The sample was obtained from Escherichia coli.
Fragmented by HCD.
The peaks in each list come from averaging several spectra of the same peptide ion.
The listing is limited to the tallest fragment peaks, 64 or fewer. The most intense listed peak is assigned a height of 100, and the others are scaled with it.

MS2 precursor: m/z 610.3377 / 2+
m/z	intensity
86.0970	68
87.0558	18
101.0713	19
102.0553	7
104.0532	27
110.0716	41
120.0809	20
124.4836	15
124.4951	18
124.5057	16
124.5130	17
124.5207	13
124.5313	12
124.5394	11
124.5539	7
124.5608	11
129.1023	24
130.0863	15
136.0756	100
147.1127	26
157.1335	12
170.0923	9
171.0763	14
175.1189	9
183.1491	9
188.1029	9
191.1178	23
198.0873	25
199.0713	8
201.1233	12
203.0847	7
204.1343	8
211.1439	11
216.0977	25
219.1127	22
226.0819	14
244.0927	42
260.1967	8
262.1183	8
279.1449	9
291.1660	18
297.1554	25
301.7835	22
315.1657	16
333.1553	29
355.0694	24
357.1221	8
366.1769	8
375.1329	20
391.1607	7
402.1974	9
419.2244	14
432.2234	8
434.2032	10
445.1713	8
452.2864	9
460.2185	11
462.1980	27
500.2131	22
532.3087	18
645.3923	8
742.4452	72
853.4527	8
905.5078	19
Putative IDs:
1. QSVYPLLQSGK, high, 99%
PTMs: none
Calculated monoisotopic mass: 1218.6608 Da
Matched intensity: 47%
Source protein: Metal-binding protein ZinT (zinT, P76344)
Residues: 63-73
Species: Escherichia coli
Residues whose order the peaks leave open: Q1-S2
Ion assignments: imm L/I = 86.0970, a1 = 101.0713, y1-H2O = 129.1023, y1-NH3 = 130.0863, imm Y = 136.0756, y1 = 147.1127, int(PL-CO) = 183.1491, a2 = 188.1029, b2-H2O = 198.0873, b2-NH3 = 199.0713, y2 = 204.1343, int(PL) = 211.1439, b2 = 216.0977, y3 = 291.1660, b3-H2O = 297.1554, b3 = 315.1657, y4-NH3 = 402.1974, y4 = 419.2244, int(PLLQ) = 452.2864, b4-H2O = 460.2185, y5 = 532.3087, y6 = 645.3923, y7 = 742.4452, y8 = 905.5078